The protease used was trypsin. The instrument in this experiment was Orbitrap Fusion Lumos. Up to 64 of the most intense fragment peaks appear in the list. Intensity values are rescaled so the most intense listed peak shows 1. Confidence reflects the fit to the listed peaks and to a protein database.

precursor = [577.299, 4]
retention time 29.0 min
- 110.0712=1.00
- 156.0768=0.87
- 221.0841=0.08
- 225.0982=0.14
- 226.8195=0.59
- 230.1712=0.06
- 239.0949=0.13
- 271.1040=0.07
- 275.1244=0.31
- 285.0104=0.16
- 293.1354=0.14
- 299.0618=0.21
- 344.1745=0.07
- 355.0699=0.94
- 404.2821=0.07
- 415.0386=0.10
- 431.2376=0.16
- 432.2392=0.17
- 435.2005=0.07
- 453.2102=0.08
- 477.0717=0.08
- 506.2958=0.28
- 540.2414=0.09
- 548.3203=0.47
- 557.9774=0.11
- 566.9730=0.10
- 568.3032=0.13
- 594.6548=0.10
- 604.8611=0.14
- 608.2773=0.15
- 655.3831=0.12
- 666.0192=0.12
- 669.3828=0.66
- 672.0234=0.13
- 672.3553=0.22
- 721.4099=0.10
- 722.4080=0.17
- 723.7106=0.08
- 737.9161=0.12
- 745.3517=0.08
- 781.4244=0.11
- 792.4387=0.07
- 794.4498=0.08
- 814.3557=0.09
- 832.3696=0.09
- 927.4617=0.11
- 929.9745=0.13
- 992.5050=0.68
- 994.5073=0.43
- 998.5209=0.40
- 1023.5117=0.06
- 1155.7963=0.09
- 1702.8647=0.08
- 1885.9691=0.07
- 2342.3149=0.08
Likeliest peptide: [+304.2071]-K[+304.2071]NEDIEHSHTVDHH
How sure: 99%
Calculated monoisotopic mass: 2305.1697 Da
Cleavages seen: 8 of 13
Observed mass: 2305.167 Da
Residues whose order the peaks leave open: K1-D4, T10-D12
Fragment annotation: 156.0768 -> y1, 293.1354 -> y2, 608.2773 -> y5, 832.3696 -> y7, 548.3203 -> b4++, 604.8611 -> b5++, 669.3828 -> b6++, 737.9161 -> b7++, 781.4244 -> b8++, 566.9730 -> b9+++, 672.0234 -> b12+++, 275.1244 -> y2-H2O, 814.3557 -> y7-H2O, 998.5209 -> b12-H2O++, 453.2102 -> int HTVD, 110.0712 -> H immonium, 672.3553 -> b12+++ iso1